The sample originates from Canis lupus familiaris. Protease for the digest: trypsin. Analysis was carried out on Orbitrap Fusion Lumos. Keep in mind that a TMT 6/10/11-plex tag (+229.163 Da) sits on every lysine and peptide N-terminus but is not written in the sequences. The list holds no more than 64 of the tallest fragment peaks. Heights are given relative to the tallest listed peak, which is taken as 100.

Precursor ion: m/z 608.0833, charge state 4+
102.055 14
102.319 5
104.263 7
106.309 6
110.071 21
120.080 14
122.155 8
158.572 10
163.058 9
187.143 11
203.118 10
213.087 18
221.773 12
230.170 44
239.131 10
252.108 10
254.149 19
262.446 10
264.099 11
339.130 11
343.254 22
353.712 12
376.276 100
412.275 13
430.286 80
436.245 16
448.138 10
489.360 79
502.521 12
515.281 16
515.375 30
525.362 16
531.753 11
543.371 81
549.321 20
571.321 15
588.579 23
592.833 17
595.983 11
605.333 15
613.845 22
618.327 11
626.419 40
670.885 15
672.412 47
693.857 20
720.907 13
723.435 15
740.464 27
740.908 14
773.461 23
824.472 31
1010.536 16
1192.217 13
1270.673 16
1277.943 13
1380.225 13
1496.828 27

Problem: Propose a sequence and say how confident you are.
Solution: ISIEM[Oxidation]NGTLEDQLNHLK (confident, 99%)

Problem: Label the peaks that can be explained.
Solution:
102.055: E immonium
110.071: H immonium
230.170: whole tag
252.108: NH internal
343.254: b1
376.276: y1
412.275: b2-H2O
430.286: b2
489.360: y2
515.375: a3
525.362: b3-H2O
543.371: b3
626.419: y3
672.412: b4
723.435: y4-NH3
740.464: y4
1496.828: y11

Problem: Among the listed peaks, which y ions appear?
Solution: y1, y2, y3, y4 and y11.

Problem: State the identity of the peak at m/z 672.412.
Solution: m/z 672.412 is due to b4, that is, the first 4 residues (ISIE), charge 1+.